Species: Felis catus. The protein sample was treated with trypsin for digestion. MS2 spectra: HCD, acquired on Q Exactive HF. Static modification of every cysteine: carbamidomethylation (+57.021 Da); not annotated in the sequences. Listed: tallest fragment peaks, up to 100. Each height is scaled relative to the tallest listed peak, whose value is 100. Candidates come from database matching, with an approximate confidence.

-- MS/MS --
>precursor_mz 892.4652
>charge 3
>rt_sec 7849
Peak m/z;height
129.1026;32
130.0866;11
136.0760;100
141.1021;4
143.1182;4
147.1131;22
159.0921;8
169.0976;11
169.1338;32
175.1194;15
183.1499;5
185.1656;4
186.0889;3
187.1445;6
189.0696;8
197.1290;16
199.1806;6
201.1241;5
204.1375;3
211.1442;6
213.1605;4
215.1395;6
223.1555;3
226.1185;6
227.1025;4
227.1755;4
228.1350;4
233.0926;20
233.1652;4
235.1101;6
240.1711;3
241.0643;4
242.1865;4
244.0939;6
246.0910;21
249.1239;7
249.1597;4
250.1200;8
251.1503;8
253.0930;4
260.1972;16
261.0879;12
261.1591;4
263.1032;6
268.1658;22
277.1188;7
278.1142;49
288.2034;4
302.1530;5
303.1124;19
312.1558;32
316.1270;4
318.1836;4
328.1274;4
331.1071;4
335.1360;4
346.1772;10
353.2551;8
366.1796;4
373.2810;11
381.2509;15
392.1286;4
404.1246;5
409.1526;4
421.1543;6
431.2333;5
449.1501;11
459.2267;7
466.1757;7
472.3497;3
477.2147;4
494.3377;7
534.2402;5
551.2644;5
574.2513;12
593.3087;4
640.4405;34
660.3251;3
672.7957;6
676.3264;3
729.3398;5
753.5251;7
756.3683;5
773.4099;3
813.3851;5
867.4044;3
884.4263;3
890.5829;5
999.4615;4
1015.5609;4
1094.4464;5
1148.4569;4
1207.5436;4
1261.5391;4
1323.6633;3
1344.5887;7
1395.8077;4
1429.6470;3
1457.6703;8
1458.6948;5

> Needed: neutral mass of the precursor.
The calculation (m/z − 1.00728) × 3 returns 2674.374 Da.

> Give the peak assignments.
y1 +K (147.11); y2 +L (260.20); y3 +I (373.28); y3^2 (187.14); y4 +V (472.35); y6 +PA (640.44); y7 +L (753.53); y8 +H (890.58); y12 (1395.81); b2 +YN (278.11); b3 +M (409.15); b4 +G (466.18); y1-18 (129.10); y1-17 (130.09); y2-18 (242.19); b2-17 (261.09); b3-17 (392.13); b4-17 (449.15); a2 (250.12); GLP internal (268.17); MGL internal (302.15); NMG internal (303.11); PVD internal (312.16); DLH internal (366.18); LPAV internal (381.25); PVDF internal (459.23); PAVIL internal (494.34); PVDFD internal (574.25); Imm-Y (136.08)

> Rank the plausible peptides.
YNMGLPVDFDQYNDLHLPAVILK
Confidence in the match: very strong

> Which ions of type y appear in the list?
y1, y2, y3, y4, y6, y7, y8 and y12.